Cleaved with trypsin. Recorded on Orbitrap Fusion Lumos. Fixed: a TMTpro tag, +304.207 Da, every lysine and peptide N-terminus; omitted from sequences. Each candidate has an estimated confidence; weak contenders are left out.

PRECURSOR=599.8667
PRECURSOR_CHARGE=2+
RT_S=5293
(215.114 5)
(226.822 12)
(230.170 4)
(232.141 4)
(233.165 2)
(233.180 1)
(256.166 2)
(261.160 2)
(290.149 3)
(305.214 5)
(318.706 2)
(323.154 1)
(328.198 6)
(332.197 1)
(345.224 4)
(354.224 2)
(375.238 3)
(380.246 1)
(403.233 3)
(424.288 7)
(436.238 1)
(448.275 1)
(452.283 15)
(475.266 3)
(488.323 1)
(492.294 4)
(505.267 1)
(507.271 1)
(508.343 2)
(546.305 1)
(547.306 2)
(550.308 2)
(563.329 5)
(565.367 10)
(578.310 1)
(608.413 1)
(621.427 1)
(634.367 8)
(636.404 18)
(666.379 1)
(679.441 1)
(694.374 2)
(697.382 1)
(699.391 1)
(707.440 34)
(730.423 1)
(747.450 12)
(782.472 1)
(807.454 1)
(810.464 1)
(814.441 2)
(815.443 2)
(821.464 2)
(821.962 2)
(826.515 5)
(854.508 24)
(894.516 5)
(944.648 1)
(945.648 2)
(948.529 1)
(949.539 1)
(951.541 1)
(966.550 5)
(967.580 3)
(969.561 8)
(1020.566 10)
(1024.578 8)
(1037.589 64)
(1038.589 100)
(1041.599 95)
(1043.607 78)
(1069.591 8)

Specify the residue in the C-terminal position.
The residue is arginine (R).

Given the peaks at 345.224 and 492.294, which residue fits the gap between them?
It works out to 147.070, which fits phenylalanine (F) (residue mass 147.068).

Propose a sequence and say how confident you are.
FLAAFIGR - 99%

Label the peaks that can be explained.
mz,ion
215.114,y2-NH3
232.141,y2
256.166,LAA internal
290.149,AAF internal
305.214,intact tag
328.198,y3-NH3
332.197,AFI internal
345.224,y3
403.233,LAAF internal
424.288,a1
452.283,b1
475.266,y4-NH3
492.294,y4
546.305,y5-NH3
563.329,y5
565.367,b2
608.413,a3
634.367,y6
636.404,b3
679.441,a4
707.440,b4
730.423,y7-NH3
747.450,y7
826.515,a5
854.508,b5

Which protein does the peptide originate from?
Dihydrolipoamide acetyltransferase component of pyruvate dehydrogenase complex (pdhC, Q6MPR6), residues 524 to 531.

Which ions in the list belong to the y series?
y2, y3, y4, y5, y6 and y7.

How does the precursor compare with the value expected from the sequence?
The calculated m/z comes out at 599.8670, for an error of -0.5 ppm.

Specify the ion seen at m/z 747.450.
The ion observed at m/z 747.450 is y7. It represents the last 7 residues (LAAFIGR), charge 1+.